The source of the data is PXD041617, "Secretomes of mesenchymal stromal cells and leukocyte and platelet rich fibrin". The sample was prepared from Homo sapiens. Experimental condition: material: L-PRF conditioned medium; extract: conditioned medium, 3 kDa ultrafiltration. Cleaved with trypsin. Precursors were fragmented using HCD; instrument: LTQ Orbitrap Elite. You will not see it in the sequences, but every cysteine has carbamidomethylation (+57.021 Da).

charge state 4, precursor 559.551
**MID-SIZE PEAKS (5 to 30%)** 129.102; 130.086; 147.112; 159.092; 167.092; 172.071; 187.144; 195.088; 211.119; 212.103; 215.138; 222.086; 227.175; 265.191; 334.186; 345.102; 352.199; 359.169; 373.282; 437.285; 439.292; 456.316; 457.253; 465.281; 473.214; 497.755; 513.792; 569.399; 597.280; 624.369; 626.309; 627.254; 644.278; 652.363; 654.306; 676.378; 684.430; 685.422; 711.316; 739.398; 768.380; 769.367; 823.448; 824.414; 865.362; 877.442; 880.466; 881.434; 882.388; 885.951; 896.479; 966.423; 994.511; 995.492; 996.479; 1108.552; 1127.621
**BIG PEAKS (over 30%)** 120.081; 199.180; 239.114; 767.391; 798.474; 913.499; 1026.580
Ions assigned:
y1 +K: 147.112
y8: 913.499
y8^2: 457.253
y9 +L: 1026.580
y9^2: 513.792
b2 +GN: 172.071
y1-H2O: 129.102
y1-NH3: 130.086
y8-NH3: 896.479
Imm-F: 120.081
Match: GNNAFRVYRMLPLSERPSK (35%)